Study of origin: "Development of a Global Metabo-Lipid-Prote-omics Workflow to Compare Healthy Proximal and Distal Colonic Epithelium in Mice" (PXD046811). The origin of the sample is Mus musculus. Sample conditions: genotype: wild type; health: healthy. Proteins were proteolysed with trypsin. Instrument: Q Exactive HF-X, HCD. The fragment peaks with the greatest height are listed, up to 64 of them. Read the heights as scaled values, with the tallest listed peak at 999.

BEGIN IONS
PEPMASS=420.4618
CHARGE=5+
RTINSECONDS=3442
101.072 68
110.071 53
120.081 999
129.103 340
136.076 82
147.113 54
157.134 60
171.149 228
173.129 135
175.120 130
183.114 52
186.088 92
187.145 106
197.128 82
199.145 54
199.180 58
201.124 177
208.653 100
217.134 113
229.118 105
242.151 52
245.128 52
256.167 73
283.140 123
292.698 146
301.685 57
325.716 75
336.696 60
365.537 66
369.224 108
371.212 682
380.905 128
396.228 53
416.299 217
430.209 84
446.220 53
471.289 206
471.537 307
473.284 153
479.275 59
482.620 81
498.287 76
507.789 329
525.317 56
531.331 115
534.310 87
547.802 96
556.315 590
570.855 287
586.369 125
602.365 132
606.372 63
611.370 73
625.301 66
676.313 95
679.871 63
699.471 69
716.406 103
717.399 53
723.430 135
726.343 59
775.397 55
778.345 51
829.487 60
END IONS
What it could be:
1) VVQVVKPHAPLIKFPNRR - 90%
Elemental formula: C98H164N30O21; Error: +1.8 ppm; Intensity explained: 28%
Explained peaks: [(175.120, "y1"), (570.855, "y9(2+)"), (380.905, "y9(3+)"), (606.372, "y10(2+)"), (723.430, "y12(2+)"), (482.620, "y12(3+)"), (525.317, "y13(3+)"), (199.145, "b2"), (471.289, "b9-NH3(2+)"), (171.149, "a2"), (101.072, "Q immonium"), (110.071, "H immonium"), (120.081, "F immonium")]
Probably co-isolated: FPGQLNADLRK, 3+, precursor 420.24. Ions: y1 147.113, b2 245.128, y3 416.299, b4 430.209, y5 602.365, y6 716.406, y7 829.487